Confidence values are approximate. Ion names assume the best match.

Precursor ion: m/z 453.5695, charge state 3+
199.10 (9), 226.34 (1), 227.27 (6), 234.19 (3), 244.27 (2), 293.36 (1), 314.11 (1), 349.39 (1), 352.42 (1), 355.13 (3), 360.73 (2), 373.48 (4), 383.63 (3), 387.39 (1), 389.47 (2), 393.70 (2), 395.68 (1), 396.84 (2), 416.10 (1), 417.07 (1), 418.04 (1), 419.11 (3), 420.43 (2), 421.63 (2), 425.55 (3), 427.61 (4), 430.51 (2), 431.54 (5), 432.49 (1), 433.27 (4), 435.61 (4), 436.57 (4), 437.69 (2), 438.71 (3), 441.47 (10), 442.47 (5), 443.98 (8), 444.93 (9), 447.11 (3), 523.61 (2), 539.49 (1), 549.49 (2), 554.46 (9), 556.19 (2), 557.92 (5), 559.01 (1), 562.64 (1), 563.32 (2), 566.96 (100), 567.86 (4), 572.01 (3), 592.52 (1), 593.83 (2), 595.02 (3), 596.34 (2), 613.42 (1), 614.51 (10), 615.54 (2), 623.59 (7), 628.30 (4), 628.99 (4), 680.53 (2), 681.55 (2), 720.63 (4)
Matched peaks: y2 at 234.19 | y3(2+) at 199.10 | y11(2+) at 566.96 | b11-H2O(2+) at 554.46
Possible peptides: {"QPSSPALPSPYSK": "45%", "anything else": "55%"}
Neutral mass: 1357.687 Da

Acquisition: The specimen is from Mus musculus. The sample: run type: fraction series; material: brain; extract: whole proteome, in-gel tryptic digest; fraction: 6. Digestion of the proteins employed trypsin. MS2 spectra: CID, acquired on LTQ Orbitrap. Fragment tolerance: 0.5 m/z.